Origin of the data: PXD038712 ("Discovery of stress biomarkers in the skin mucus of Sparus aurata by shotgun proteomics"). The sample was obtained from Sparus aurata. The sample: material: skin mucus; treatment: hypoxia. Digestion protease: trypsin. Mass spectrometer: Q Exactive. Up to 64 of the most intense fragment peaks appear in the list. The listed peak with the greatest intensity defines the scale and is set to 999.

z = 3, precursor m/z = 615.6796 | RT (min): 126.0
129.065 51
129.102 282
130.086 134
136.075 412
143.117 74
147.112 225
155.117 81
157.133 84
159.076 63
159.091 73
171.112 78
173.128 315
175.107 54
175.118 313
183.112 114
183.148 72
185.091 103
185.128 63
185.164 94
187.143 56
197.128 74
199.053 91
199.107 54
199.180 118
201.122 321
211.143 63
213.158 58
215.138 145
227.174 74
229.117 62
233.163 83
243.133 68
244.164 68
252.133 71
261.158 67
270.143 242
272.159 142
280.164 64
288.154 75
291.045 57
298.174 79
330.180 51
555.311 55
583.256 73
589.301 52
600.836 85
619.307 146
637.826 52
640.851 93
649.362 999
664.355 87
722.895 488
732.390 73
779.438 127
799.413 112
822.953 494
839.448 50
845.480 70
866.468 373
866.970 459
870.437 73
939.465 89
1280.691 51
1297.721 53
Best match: LSSLFPSLLAEENLRR
Match probability: 0.99
Alternative assignments: n/a
PTMs: none
Calculated monoisotopic mass: 1844.0156 Da
Mass error: +0.7 ppm
Share of listed intensity explained: 62%
Bond coverage: 9 of 15
Source protein: Multiple inositol polyphosphate phosphatase 1 (MINPP1, A0A671XJ46)
Location: 153-168
Species: Sparus aurata
Fragment annotation:
  157.133 int LA-28
  173.128 a2
  175.118 y1
  183.112 b2-18
  185.091 int PS
  185.128 int LA
  199.180 int LL-28
  201.122 b2
  227.174 int LL
  233.163 int LF-28
  261.158 int LF
  270.143 b3-18
  280.164 int PSL-18
  288.154 b3
  298.174 int PSL
  600.836 y10(2+)
  640.851 y11-17(2+)
  649.362 y11(2+)
  722.895 y12(2+)
  732.390 b7
  779.438 y13(2+)
  822.953 y14(2+)
  845.480 b8
  866.468 y15(2+)
  866.970 y15(2+) iso1
  870.437 y7-17
  1280.691 y11-17
  1297.721 y11